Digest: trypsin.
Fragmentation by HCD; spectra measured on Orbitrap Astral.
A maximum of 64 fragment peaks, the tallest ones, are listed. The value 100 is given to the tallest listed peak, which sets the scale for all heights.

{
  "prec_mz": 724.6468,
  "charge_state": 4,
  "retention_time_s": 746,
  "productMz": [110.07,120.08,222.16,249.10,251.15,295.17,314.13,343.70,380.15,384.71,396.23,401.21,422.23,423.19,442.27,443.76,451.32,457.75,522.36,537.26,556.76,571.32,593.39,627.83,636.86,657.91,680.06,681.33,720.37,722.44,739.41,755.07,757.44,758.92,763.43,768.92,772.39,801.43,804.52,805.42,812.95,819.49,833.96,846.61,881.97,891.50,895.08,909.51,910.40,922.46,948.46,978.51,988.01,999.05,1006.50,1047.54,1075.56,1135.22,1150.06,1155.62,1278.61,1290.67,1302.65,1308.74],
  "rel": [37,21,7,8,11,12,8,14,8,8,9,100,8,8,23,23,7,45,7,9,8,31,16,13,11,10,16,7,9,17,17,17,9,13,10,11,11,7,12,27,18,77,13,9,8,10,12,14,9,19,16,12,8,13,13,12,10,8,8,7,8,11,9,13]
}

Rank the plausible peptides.
[TMTpro]-HFPDILNMPSELQHLPEAAK[TMTpro], 0.99

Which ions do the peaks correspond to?
imm(H) = 110.07, imm(F) = 120.08, internal HL = 251.15, b2(2+) = 295.17, internal PSE = 314.13, b3(2+) = 343.70, b4(2+) = 401.21, b1 = 442.27, y1 = 451.32, b5(2+) = 457.75, y2 = 522.36, b7(2+) = 571.32, y3 = 593.39, b8-H2O(2+) = 627.83, b10-NH3(2+) = 720.37, y4 = 722.44, b4 = 801.43, y5 = 819.49

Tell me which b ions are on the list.
b1, b2, b3, b4, b5 and b7.

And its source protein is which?
Disheveled-associated activator of morphogenesis 2 (DAAM2, Q86T65), residues 852 to 871.

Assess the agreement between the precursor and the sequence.
Calculation gives m/z 724.6475, hence an error of -1.0 ppm.